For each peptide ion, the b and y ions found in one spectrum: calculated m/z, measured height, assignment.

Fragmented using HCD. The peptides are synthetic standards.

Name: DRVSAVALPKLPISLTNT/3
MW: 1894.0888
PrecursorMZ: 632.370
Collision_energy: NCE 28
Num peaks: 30
120.0655 63 y1
234.1084 290 y2
272.1353 8 b2
314.6743 21 b6^2
335.1561 119 y3
350.1928 103 b7^2
406.7349 69 b8^2
448.2402 14 y4
455.2613 11 b9^2
458.2358 11 b4
519.3087 14 b10^2
529.2729 49 b5
535.2722 13 y5
542.3240 37 y10^2
575.8508 232 b11^2
624.3771 31 b12^2
628.3413 192 b6
680.9192 160 b13^2
699.3784 478 b7
724.4352 212 b14^2
745.4091 22 y7
780.9772 197 b15^2
812.4625 999 b8
831.5011 187 b16^2
858.4931 8 y8
888.5225 54 b17^2
909.5153 9 b9
1037.6102 23 b10
1083.6409 65 y10
1150.6942 37 b11

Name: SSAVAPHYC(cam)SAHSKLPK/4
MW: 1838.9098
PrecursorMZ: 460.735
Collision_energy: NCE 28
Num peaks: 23
147.1128 86 y1
175.0713 490 b2
244.1656 304 y2
246.1084 60 b3
355.2214 51 y6^2
357.2496 33 y3
443.2240 346 y11^3
475.5750 832 y12^3
499.2540 650 y13^3
514.2713 54 y9^2
532.2768 594 y14^3
555.9559 930 y15^3
565.2753 29 b16^3
572.3766 68 y5
584.9665 333 y16^3
595.8030 207 y10^2
664.3324 330 y11^2
709.4355 40 y6
712.8588 999 y12^2
748.3774 498 y13^2
797.9116 138 y14^2
1027.5353 34 y9
1190.5986 44 y10

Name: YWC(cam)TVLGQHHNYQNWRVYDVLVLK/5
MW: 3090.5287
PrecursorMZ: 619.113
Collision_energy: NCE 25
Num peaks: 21
147.1128 143 y1
260.1969 99 y2
350.1499 283 b2
359.2653 29 y3
472.3493 30 y4
510.1806 75 b3
563.2527 26 b13^3
571.4178 47 y5
611.2283 145 b4
649.6794 61 y15^3
695.3657 139 y16^3
702.9036 80 y11^2
710.2966 83 b5
738.0519 66 y17^3
757.0590 731 y18^3
766.9328 91 y12^2
794.7537 999 y19^3
827.7765 178 y20^3
848.4645 87 y13^2
861.4590 134 y21^3
874.0695 82 b20^3

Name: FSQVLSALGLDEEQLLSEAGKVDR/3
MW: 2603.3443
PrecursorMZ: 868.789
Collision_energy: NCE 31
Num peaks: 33
175.1190 323 y1
235.1077 107 b2
290.1459 164 y2
363.1663 539 b3
389.2143 230 y3
431.2249 65 y8^2
462.2347 343 b4
517.3093 68 y4
574.3307 306 y5
575.3188 160 b5
645.3679 382 y6
662.3508 32 b6
672.8595 36 y12^2
733.3879 46 b7
737.3808 139 y13^2
774.4105 260 y7
794.8943 177 y14^2
851.4363 102 y15^2
861.4424 999 y8
879.9471 700 y16^2
936.4891 406 y17^2
972.0076 320 y18^2
974.5266 706 y9
1015.5237 645 y19^2
1072.0657 460 y20^2
1087.6106 380 y10
1121.5999 161 y21^2
1215.6692 263 y11
1344.7118 168 y12
1473.7544 108 y13
1588.7812 192 y14
1701.8654 31 y15
1758.8868 121 y16

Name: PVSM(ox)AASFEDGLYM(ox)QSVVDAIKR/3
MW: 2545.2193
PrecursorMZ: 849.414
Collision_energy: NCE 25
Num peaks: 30
175.1190 566 y1
197.1284 999 b2
284.1605 344 b3
303.2139 212 y2
431.1959 284 b4
444.2691 92 y8^2
487.3351 417 y4
502.2330 240 b5
508.2984 77 y9^2
573.2701 495 b6
581.8161 413 y10^2
602.3621 366 y5
660.3021 201 b7
663.3477 468 y11^2
701.4304 620 y6
719.8898 127 y12^2
748.4005 331 y13^2
800.4988 231 y7
870.4352 152 y15^2
887.5309 564 y8
943.9695 188 y16^2
987.4855 304 y17^2
1015.5895 325 y9
1023.0040 359 y18^2
1051.4401 146 b10
1058.5226 439 y19^2
1108.4615 313 b11
1175.5563 406 y21^2
1221.5457 247 b12
1325.6882 154 y11

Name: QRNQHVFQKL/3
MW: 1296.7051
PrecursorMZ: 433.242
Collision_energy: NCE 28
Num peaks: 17
132.1019 211 y1
260.1969 241 y2
285.1670 40 b2
332.6673 999 b5^2
382.2015 550 b6^2
388.2554 41 y3
399.2099 138 b3
455.7357 208 b7^2
519.7650 164 b8^2
527.2685 491 b4
535.3239 138 y4
583.8125 52 b9^2
634.3923 59 y5
664.3274 558 b5
763.3958 190 b6
910.4642 121 b7
1038.5228 35 b8